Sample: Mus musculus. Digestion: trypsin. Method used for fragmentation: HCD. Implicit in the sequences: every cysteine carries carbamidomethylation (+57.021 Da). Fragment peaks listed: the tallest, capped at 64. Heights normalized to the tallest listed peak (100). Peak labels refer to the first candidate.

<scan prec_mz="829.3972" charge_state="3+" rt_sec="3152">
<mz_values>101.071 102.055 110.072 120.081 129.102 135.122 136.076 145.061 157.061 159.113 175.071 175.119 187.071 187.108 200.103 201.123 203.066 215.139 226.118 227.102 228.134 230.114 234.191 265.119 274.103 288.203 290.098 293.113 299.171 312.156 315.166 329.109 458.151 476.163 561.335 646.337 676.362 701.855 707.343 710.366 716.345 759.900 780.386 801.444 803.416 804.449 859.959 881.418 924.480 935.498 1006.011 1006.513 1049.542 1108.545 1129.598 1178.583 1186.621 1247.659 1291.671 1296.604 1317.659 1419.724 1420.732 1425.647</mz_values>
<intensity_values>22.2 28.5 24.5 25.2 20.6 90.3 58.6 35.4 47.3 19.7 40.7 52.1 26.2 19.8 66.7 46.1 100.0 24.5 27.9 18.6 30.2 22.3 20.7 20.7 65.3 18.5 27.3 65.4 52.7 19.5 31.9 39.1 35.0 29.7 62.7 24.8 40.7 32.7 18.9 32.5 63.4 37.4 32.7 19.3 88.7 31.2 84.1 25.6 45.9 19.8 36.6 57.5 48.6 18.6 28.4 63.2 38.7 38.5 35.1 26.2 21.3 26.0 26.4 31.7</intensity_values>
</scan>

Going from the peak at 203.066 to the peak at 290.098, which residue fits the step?
Spacing 87.032 -> serine (S), residue mass 87.032.

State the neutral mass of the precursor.
In daltons, 2485.170, from (m/z − 1.00728) × 3.

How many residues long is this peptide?
22 residues long.

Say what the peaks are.
175.119: y1; 288.203: y2; 561.335: y5; 676.362: y6; 935.498: y8; 1049.542: y9; 1178.583: y10; 1291.671: y11; 646.337: y11^2; 1419.724: y12; 710.366: y12^2; 759.900: y13^2; 803.416: y14^2; 859.959: y15^2; 924.480: y16^2; 1006.011: y17^2; 203.066: b2; 290.098: b3; 476.163: b5; 701.855: y12-NH3^2; 329.109: b4-H2O; 458.151: b5-H2O; 175.071: a2; 145.061: int SG; 159.113: int SV-CO; 187.071: int GE; 187.108: int SV; 201.123: int LS; 215.139: int TI; 228.134: int VQ; 265.119: int EY-CO; 274.103: int SGE; 293.113: int EY; 315.166: int SVQ; 101.071: Q immonium; 102.055: E immonium; 136.076: Y immonium; 1006.513: y17^2 iso1; 1420.732: y12 iso1

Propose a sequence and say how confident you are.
{"SDSGEYELSVQIENMKDTATIR": "almost certain"}